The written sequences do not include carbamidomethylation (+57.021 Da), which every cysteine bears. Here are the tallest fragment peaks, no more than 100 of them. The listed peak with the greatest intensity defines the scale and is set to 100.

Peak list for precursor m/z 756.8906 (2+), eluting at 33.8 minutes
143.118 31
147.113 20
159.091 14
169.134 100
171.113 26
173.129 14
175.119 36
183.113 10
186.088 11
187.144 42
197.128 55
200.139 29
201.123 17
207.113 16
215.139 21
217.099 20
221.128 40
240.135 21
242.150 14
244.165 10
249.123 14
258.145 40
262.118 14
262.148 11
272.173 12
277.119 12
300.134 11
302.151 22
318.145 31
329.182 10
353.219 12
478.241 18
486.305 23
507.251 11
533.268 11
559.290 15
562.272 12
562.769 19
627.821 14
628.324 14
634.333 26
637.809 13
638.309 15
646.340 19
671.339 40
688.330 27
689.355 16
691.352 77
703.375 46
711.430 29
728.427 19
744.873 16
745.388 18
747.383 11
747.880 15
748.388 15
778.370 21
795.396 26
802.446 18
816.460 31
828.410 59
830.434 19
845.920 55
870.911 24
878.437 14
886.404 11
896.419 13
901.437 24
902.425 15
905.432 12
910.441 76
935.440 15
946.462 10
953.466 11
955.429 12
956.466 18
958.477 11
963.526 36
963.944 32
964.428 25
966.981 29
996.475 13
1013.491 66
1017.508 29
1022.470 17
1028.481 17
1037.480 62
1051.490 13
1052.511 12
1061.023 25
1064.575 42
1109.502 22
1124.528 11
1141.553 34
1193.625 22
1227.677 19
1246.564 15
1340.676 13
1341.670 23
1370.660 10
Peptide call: ATFETFIGIRDDK (90%)
Modified residues: none | Formula: C68H105N17O22 | Calculated mass: 1511.7620 Da | Error: +3.1 ppm | Matched intensity: 12% | Bonds covered: 8 of 12 | Measured neutral mass: 1511.767 Da | Order taken from the database: A1-T2, G8-I9, R10-D12
Peak annotations: y1 = 147.11 | b3-H2O = 302.15 | y4 = 533.27 | y6 = 703.38 | precursor-H2O²⁺ = 747.88 | precursor-H2O²⁺ isotope = 748.39 | y7 = 816.46 | y8 = 963.53 | y9 = 1064.58 | y10 = 1193.63 | y11 = 1340.68
Probable second peptide in the scan: AVSLQGQHGPFQSR, charge 2, m/z 756.39; its peaks: b2 = 171.11 | y1 = 175.12 | b3 = 258.15 | y5 = 634.33 | y6 = 691.35 | y7 = 828.41 | y8 = 956.47 | y9 = 1013.49 | y10 = 1141.55 | y12 = 1341.67

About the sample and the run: The sample material stems from Arabidopsis thaliana. Protease used: trypsin. These are HCD spectra acquired on Q Exactive HF.